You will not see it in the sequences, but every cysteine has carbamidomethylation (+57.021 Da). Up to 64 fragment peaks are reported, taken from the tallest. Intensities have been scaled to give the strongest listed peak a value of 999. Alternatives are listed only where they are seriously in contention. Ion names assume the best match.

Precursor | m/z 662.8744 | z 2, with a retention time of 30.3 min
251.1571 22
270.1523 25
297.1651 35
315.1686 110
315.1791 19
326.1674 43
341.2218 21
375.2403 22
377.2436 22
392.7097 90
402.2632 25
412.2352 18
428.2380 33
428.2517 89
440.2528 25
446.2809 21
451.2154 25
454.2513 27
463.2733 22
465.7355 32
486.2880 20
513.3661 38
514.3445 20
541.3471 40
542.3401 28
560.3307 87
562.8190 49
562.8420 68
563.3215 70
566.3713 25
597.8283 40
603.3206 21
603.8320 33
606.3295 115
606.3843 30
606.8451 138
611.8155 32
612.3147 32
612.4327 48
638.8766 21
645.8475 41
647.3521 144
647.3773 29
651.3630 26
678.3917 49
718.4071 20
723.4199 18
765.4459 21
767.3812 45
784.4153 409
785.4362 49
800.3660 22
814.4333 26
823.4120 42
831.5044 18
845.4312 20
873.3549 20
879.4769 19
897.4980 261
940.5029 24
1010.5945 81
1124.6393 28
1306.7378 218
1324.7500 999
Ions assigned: b(3) = 315.1686, y(6)-H2O²⁺ = 315.1791, int NLL = 341.2218, y(3) = 375.2403, y(7)²⁺ = 392.7097, b(4) = 428.2517, y(8)-H2O²⁺ = 440.2528, y(4) = 446.2809, b(5) = 541.3471, y(5) = 560.3307, y(10)²⁺ = 562.8190, y(11)-NH3²⁺ = 597.8283, y(11)²⁺ = 606.3295, y(6) = 647.3521, b(6) = 678.3917, b(7) = 765.4459, y(7)-NH3 = 767.3812, y(7) = 784.4153, b(8) = 879.4769, y(8) = 897.4980, y(9) = 1010.5945, y(10) = 1124.6393, prec = 1324.7500
Proposed peptides:
  LSNLLHSNALSR (99%)
Molecular formula: C56H97N19O18
Monoisotopic mass: 1323.7259 Da
Matched intensity: 65%
Cleavages seen: 9 of 11
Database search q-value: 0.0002
Order not fixed by the main ion series: L10-R12

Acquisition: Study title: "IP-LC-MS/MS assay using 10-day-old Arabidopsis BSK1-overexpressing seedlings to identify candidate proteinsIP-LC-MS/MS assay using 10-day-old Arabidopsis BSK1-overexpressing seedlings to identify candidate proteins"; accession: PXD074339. Sample: Arabidopsis thaliana. Experimental condition: material: seedlings; time: 10 days; extract: anti-GFP immunoprecipitation. Cleavage enzyme: trypsin. Fragmentation by CID; spectra measured on timsTOF Pro.